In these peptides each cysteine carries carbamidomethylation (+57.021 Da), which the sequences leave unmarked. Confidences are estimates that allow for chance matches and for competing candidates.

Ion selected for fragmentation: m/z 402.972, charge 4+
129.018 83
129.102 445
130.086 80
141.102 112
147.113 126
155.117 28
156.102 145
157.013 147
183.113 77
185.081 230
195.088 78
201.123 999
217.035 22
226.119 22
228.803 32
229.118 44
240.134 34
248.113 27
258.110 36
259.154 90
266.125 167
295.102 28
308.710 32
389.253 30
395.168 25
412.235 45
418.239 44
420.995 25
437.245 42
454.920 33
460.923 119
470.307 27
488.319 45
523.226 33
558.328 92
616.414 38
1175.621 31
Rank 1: DIAGHAGEIEKVNKK
Match confidence: firm, 99%
Close rivals: -
Modifications: none
Elemental formula: C69H117N21O23
Share of listed intensity explained: 66%
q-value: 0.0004
Source protein: Valine--tRNA ligase (valS, Q9A8N3)
Organism: Caulobacter vibrioides
Measured neutral mass: 1607.859 Da
Order not fixed by the main ion series: D1-I2, A6-E10, N13-K14
Fragment annotation:
* 201.12 = a2
* 129.10 = y1-H2O
* 266.13 = internal AGH
* 147.11 = y1
* 460.92 = y13+++
* 558.33 = y10++
* 130.09 = y1-NH3
* 195.09 = internal GH
* 488.32 = y4
* 229.12 = b2
* 418.24 = y11+++
* 437.25 = y12+++
* 616.41 = y5
* 258.11 = internal AGE
* 308.71 = y5++
* 389.25 = y3
* 470.31 = y4-H2O
* 395.17 = internal HAGE

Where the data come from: Taxon: Caulobacter vibrioides. Formaldehyde-crosslinked cells grown in M2G with xylose were lysed (French press, Triton X-100), anti-FLAG magnetic bead pull-down, on-bead trypsin digestion, C18 cleanup, LC-MS/MS on Q Exactive Plus. Conditions of this sample: strain: NA1000 derivative; material: cells; extract: anti-FLAG co-immunoprecipitation after formaldehyde crosslinking. The digest was prepared with trypsin. MS/MS on Q Exactive Plus, fragmentation by HCD.